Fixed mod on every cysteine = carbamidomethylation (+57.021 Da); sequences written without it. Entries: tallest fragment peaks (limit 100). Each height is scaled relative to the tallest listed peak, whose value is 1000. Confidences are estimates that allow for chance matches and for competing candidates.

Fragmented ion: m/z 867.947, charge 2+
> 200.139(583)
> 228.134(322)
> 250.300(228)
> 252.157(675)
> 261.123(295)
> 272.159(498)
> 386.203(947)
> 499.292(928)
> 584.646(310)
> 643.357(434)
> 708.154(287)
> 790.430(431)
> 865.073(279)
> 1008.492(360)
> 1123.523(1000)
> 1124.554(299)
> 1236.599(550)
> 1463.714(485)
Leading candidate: K[+72.0211]ANLLDSMFGSPGGLR (90%)
PTMs: lactylation on K1
Elemental formula: C75H123N21O24S
Theoretical neutral mass: 1733.8771 Da
Share of listed intensity explained: 73%
Bonds covered: 8 of 15
Species: Homo sapiens
Measured neutral mass: 1733.879 Da
Peaks accounted for:
200.139: NL-CO internal
228.134: NL internal
272.159: b2
386.203: b3
499.292: b4
643.357: y7
790.430: y8
1008.492: y10
1123.523: y11
1236.599: b11
1463.714: y14

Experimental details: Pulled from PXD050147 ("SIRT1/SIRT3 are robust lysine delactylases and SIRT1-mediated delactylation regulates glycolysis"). The analysed material came from Homo sapiens. The study asks whether the sirtuins SIRT1 and SIRT3 remove lysine lactylation (Kla) and which proteins they target. Proteins from wild-type, SIRT1 knockout and SIRT3 knockout HepG2 cells were digested, and lactylated or acetylated peptides were enriched with pan-specific antibodies and quantified. Recorded for this sample: strain: HepG2; material: cells; health: hepatoblastoma; genotype: SIRT1 knockout; extract: lysine lactylation peptide enrichment (pan anti-Kla). The peptides come from proteins digested with trypsin. These are HCD spectra acquired on Q Exactive HF.